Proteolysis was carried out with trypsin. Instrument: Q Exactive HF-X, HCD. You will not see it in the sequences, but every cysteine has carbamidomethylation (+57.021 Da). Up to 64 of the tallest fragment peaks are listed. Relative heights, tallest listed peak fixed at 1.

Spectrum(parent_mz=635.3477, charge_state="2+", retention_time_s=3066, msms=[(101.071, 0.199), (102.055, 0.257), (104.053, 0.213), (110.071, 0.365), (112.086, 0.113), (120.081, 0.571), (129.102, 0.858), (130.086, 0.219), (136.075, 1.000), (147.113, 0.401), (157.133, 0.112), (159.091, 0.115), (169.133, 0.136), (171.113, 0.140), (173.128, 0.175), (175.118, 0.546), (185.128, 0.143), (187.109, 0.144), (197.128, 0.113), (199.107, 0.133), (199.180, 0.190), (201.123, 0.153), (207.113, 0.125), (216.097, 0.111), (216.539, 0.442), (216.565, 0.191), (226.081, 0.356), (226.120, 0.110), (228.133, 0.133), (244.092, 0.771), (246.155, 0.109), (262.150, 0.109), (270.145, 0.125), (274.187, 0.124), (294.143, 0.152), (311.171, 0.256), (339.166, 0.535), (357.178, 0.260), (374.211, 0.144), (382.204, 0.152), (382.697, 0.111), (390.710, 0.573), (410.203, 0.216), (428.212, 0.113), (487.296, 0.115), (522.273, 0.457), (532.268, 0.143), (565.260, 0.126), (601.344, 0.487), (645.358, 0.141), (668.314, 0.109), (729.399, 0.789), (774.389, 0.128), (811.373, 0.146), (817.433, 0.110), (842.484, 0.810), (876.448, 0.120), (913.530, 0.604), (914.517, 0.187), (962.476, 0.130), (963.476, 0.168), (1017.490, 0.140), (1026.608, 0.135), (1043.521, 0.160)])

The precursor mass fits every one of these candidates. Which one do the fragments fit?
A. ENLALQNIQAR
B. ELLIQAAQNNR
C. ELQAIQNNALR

A fits best. b and y ion matches: 12 for A, 1 for B and 1 for C.

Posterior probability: 99%
Peak annotations: 101.071: imm(Q) | 102.055: a1 | 112.086: imm(R-NH3) | 175.118: y1 | 216.097: a2 | 226.081: b2-H2O | 244.092: b2 | 246.155: y2 | 339.166: b3-H2O | 357.178: b3 | 374.211: y3 | 410.203: b4-H2O | 428.212: b4 | 487.296: y4 | 601.344: y5 | 729.399: y6 | 842.484: y7 | 913.530: y8 | 1026.608: y9